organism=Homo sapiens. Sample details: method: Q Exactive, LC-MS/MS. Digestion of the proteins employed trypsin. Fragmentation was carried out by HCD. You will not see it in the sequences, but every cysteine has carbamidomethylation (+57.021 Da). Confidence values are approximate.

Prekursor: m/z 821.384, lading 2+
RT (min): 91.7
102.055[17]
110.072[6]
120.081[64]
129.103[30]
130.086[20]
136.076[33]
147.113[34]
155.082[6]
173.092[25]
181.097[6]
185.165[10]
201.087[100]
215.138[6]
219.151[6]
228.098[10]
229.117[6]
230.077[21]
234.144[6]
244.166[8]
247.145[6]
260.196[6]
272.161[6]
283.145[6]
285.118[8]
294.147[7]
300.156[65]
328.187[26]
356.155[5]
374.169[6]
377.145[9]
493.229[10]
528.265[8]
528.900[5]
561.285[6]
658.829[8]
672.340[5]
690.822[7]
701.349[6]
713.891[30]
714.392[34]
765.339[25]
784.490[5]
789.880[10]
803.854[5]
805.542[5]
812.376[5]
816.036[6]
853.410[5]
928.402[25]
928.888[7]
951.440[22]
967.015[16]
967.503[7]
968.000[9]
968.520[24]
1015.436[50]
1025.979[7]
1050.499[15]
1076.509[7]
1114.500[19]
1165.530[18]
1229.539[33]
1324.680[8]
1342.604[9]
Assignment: AEVIDVSYGM(+15.99)ADDLK
Conf.: very high
Other contenders: none
Modifications: oxidation on M10
Elemental formula: C70H112N16O27S
Explained intensity: 59%
Bond coverage: 10 of 14
Taxon: Homo sapiens
Order taken from the database: A1-E2, G9-M10, A11-D13
What each peak is: 102.055 -> Imm-E | 129.103 -> y1-H2O | 130.086 -> y1-NH3 | 136.076 -> Imm-Y | 147.113 -> y1 | 173.092 -> a2 | 201.087 -> b2 | 229.117 -> EV internal | 260.196 -> y2 | 272.161 -> a3 | 300.156 -> b3 | 328.187 -> VID internal | 374.169 -> y7-H2O 2+ | 528.265 -> b5 | 561.285 -> y5 | 701.349 -> y7-CH4SO | 765.339 -> y7 | 812.376 -> precursor-H2O 2+ | 928.402 -> y8 | 951.440 -> y9-CH4SO | 1015.436 -> y9 | 1114.500 -> y10 | 1165.530 -> y11-CH4SO | 1229.539 -> y11 | 1342.604 -> y12